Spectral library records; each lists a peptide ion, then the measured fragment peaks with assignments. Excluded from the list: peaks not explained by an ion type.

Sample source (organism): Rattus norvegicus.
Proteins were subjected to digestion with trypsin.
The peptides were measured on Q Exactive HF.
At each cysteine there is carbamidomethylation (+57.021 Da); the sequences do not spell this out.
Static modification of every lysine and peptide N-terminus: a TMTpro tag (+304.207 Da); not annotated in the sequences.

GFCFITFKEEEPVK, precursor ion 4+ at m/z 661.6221
120.08 = 92% immonium F, 169.13 = 14% internal-PV-CO, 197.13 = 6% internal-PV, 305.21 = 18% whole tag, 362.24 = 8% b1, 451.32 = 56% y1, 509.30 = 22% b2, 550.39 = 23% y2, 562.35 = 8% internal-KE, 580.38 = 8% internal-FK,
641.34 = 9% a3, 647.44 = 100% y3, 669.33 = 79% b3, 681.43 = 19% internal-TFK, 691.39 = 5% internal-KEE, 709.42 = 7% internal-FKE, 758.47 = 9% y4-H2O, 776.49 = 11% y4, 788.41 = 20% a4, 810.47 = 15% internal-TFKE,
816.40 = 92% b4, 820.43 = 7% internal-KEEE, 838.46 = 7% internal-FKEE, 901.49 = 4% a5, 905.53 = 6% y5, 929.49 = 18% b5, 1012.52 = 15% b6-H2O, 1030.53 = 22% b6, 1034.57 = 5% y6, 1466.87 = 11% y7,
1609.91 = 13% b8, 1613.94 = 11% y8, 1714.99 = 22% y9, 1738.95 = 7% b9, 1867.99 = 10% b10, 1969.04 = 4% a11, 1997.03 = 10% b11
ID confidence: 99%

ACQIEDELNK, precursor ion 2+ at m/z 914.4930
305.21 = 12% whole tag, 348.26 = 5% a1, 376.25 = 13% b1, 451.32 = 14% y1, 536.28 = 7% b2, 565.36 = 13% y2, 636.35 = 4% a3, 664.34 = 16% b3, 678.45 = 9% y3, 749.43 = 4% a4,
777.43 = 13% b4, 789.48 = 3% y4-H2O, 807.49 = 15% y4, 905.49 = 4% precursor-H2O^2, 905.98 = 8% precursor-NH3^2, 906.47 = 12% b5, 922.52 = 8% y5, 1021.49 = 22% b6, 1033.55 = 2% y6-H2O, 1051.56 = 13% y6,
1122.54 = 3% a7, 1150.54 = 18% b7, 1164.64 = 6% y7, 1263.62 = 10% b8, 1292.70 = 3% y8, 1377.66 = 7% b9, 1452.73 = 7% y9, 1827.98 = 100% precursor
ID confidence: 99%

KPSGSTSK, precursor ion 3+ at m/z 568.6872
305.21 = 11% whole tag, 451.32 = 7% y1, 538.35 = 8% y2, 639.40 = 6% y3, 709.52 = 12% a1, 726.43 = 4% y4, 737.52 = 34% b1, 783.45 = 8% y5, 870.48 = 6% y6, 949.53 = 5% y7-H2O,
967.54 = 88% y7, 1065.65 = 5% b5, 1166.70 = 4% b6, 1253.73 = 4% b7, 1704.05 = 100% precursor
ID confidence: 99%

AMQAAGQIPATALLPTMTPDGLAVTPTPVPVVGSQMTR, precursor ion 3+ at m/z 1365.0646
175.12 = 2% y1, 181.10 = 2% internal-PT-H2O, 199.11 = 3% internal-PT, 252.13 = 8% internal-PAT-H2O, 270.15 = 4% internal-PAT, 341.18 = 4% internal-PATA, 376.25 = 2% b1, 383.19 = 2% internal-PDGL, 431.20 = 4% internal-PTMT, 454.23 = 4% internal-PDGLA,
454.27 = 6% internal-PATAL, 507.29 = 2% b2, 553.30 = 3% internal-PDGLAV, 567.35 = 5% internal-PATALL, 635.35 = 3% b3, 679.32 = 6% y6, 706.39 = 12% b4, 777.42 = 17% b5, 778.38 = 4% y7, 834.45 = 9% b6,
934.51 = 3% a7, 962.50 = 41% b7, 974.51 = 22% y9, 1047.59 = 4% a8, 1075.59 = 100% b8, 1170.63 = 11% y11, 1243.68 = 3% b10, 1271.68 = 2% y12, 1326.72 = 2% b11-H2O, 1344.73 = 4% b11,
1350.72 = 2% y13-H2O, 1368.73 = 38% y13, 1397.75 = 13% b12-H2O, 1415.76 = 4% b12, 1425.75 = 5% y28^2, 1469.78 = 27% y14, 1528.85 = 11% b13, 1568.85 = 9% y15, 1639.88 = 9% y16, 1641.93 = 13% b14,
1809.99 = 6% y18, 2022.07 = 11% y20, 2452.26 = 4% y24
ID confidence: 99%

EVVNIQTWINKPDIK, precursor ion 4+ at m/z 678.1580
159.09 = 30% immonium W, 200.14 = 4% internal-NI-CO, 212.10 = 5% internal-QT-H2O, 213.09 = 6% internal-PD, 214.12 = 3% internal-VN, 228.13 = 3% internal-NI, 230.11 = 3% internal-QT, 242.15 = 3% internal-IQ, 260.14 = 3% internal-TW-CO, 288.13 = 5% internal-TW,
305.21 = 14% whole tag, 434.26 = 15% b1, 451.32 = 31% y1, 505.33 = 3% a2, 533.33 = 39% b2, 547.35 = 16% internal-NK, 564.40 = 21% y2, 632.39 = 41% b3, 660.44 = 8% internal-INK, 746.44 = 100% b4,
759.43 = 3% internal-NKPD, 776.48 = 71% y4, 831.53 = 4% a5, 846.52 = 5% internal-WINK, 859.52 = 36% b5, 970.56 = 3% b6-NH3, 987.58 = 12% b6, 1070.61 = 20% b7-H2O, 1088.63 = 18% b7, 1208.79 = 15% y5,
1256.70 = 10% b8-H2O, 1322.83 = 43% y6, 1435.91 = 27% y7, 1621.99 = 18% y8, 1723.04 = 17% y9, 1834.08 = 6% y10-NH3, 1851.10 = 4% y10
ID confidence: 99%

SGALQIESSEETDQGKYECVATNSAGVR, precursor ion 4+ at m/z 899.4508
175.12 = 7% y1, 199.07 = 4% internal-ES-H2O, 217.08 = 4% internal-ES, 242.15 = 5% internal-LQ, 243.13 = 5% internal-IE, 305.21 = 4% whole tag, 331.21 = 4% y3, 392.25 = 3% b1, 402.25 = 3% y4, 449.27 = 4% b2,
489.28 = 5% y5, 490.33 = 3% internal-GK, 492.31 = 3% a3, 520.30 = 56% b3, 603.32 = 7% y6, 605.39 = 3% a4, 633.39 = 56% b4, 704.37 = 14% y7, 733.45 = 4% a5, 761.45 = 100% b5,
775.41 = 26% y8, 782.44 = 3% internal-GKYE, 874.47 = 7% y9, 874.53 = 31% b6, 1003.57 = 23% b7, 1034.50 = 15% y10, 1072.59 = 3% b8-H2O, 1090.61 = 8% b8, 1159.63 = 3% b9-H2O, 1163.55 = 8% y11,
1326.61 = 9% y12, 1758.91 = 8% y13, 1815.93 = 26% y14, 1926.97 = 10% y15-NH3, 1943.99 = 20% y15, 2059.02 = 15% y16, 2142.05 = 3% y17-H2O, 2160.07 = 20% y17, 2269.18 = 3% b16, 2271.09 = 5% y18-H2O,
2289.11 = 16% y18, 2400.14 = 4% y19-H2O, 2418.15 = 8% y19, 2487.17 = 3% y20-H2O, 2505.18 = 10% y20, 2574.20 = 4% y21-H2O, 2592.22 = 17% y21, 2703.25 = 5% y22-H2O, 2721.26 = 10% y22, 2834.34 = 4% y23
ID confidence: 99%